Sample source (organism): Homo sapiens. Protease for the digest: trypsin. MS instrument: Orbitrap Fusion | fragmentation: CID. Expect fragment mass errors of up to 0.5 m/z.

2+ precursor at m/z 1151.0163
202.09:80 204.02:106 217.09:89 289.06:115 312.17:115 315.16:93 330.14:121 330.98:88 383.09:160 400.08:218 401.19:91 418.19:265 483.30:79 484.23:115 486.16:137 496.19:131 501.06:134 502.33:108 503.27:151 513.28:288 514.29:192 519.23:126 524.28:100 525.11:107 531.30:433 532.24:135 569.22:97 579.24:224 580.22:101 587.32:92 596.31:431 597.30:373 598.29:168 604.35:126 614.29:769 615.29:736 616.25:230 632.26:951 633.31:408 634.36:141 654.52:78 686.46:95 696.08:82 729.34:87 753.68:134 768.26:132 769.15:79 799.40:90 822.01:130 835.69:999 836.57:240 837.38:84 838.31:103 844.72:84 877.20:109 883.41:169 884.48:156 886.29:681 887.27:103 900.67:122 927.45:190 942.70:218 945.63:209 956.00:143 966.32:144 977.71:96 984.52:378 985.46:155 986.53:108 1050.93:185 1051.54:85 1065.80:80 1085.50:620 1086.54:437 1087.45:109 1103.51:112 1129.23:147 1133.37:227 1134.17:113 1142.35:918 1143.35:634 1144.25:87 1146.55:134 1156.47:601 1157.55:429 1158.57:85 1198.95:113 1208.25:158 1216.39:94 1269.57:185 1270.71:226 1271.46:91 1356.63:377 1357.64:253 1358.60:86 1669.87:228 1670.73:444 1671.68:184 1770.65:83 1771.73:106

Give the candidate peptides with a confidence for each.
SNSELTPSESLATTDDETFEK
Confidence in the match: secure

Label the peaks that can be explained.
202.09 b2
289.06 b3
400.08 b4-H2O
418.19 b4
503.27 a5
513.28 b5-H2O
524.28 y4
531.30 b5
532.24 b5 M+1
604.35 a6
614.29 b6-H2O
632.26 b6
633.31 b6 M+1
729.34 b7
768.26 y6
769.15 y6 M+1
799.40 b8-NH3
835.69 y15++
883.41 y7
886.29 y16++
927.45 b9-H2O
942.70 y17++
984.52 y8
985.46 y8 M+1
1085.50 y9
1086.54 y9 M+1
1142.35 parent-H2O++
1156.47 y10
1157.55 y10 M+1
1269.57 y11
1356.63 y12
1357.64 y12 M+1
1669.87 y15

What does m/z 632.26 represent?
At m/z 632.26 the ion is b6, which denotes the first 6 residues (SNSELT), charge 1+.

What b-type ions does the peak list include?
b2, b3, b4, b5, b6 and b7.

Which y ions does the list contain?
y4, y6, y7, y8, y9, y10, y11, y12, y15, y16 and y17.